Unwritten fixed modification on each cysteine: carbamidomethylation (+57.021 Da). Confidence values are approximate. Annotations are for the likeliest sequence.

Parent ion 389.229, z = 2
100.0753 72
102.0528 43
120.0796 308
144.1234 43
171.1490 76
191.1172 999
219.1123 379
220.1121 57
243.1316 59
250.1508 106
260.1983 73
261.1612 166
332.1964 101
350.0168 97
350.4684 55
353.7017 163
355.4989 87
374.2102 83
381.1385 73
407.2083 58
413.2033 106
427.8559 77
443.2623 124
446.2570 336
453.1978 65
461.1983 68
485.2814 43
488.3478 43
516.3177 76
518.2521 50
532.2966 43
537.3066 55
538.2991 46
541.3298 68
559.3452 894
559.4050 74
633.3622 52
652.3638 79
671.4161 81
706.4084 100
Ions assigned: y2 (260.1983); y4 (446.2570); y5 (559.3452); y6 (706.4084); b2 (219.1123); b3 (332.1964); b5 (518.2521); y5-H2O (541.3298); a2 (191.1172); int(EL) (243.1316); int(FL) (261.1612); imm F (120.0796)
Peptide matches:
- AFLGELK, probability 90%
Modified residues: none
Formula: C37H60N8O10
Calculated monoisotopic mass: 776.4432 Da
Backbone bonds with an ion: 4 of 6
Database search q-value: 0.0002
Protein match: DNA-dependent protein kinase catalytic subunit (PRKDC, P78527)
Residues whose order the peaks leave open: G4-E5, L6-K7

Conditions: The biological source of the sample is Homo sapiens. Recorded for this sample: strain: HepaRG; material: differentiated HepaRG cells. The digest was prepared with trypsin. Measured on 6550 iFunnel Q-TOF LC/MS.